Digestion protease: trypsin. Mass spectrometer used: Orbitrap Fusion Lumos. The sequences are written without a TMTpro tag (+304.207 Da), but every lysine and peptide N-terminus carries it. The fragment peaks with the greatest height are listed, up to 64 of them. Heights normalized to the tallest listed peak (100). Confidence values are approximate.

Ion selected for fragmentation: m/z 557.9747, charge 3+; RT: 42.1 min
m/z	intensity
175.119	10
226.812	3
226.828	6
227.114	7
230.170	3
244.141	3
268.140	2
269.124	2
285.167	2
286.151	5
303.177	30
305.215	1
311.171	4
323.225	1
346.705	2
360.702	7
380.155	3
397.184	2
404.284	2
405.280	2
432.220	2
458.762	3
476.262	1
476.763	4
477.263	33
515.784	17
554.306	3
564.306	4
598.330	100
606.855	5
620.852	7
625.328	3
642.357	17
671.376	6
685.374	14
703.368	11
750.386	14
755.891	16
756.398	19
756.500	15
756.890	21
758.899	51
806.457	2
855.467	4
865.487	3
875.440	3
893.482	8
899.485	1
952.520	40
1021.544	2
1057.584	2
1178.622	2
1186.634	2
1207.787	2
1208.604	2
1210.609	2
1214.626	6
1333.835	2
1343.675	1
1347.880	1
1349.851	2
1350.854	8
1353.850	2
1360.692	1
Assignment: GDSRPVNPLEQR [near certain, 99%]
Formula: C64[13C]7H119N21[15N]2O23
Backbone bonds with an ion: 8 of 11
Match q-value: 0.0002
Peak annotations: y1+ at 175.119, y2+ at 303.177, y3+ at 432.220, y5+ at 642.357, y6+ at 756.398, y7+ at 855.467, y8+ at 952.520, y8++ at 476.763, y10++ at 598.330, b2+ at 477.263, b4++ at 360.702, b6++ at 458.762, b7++ at 515.784, b9++ at 620.852, b10++ at 685.374, y2-H2O+ at 285.167, y2-NH3+ at 286.151, y5-NH3+ at 625.328, y10-NH3+ at 1178.622, b4-NH3+ at 703.368, b6-NH3+ at 899.485, int. SR at 244.141, int. PVN at 311.171, cleaved tag at 305.215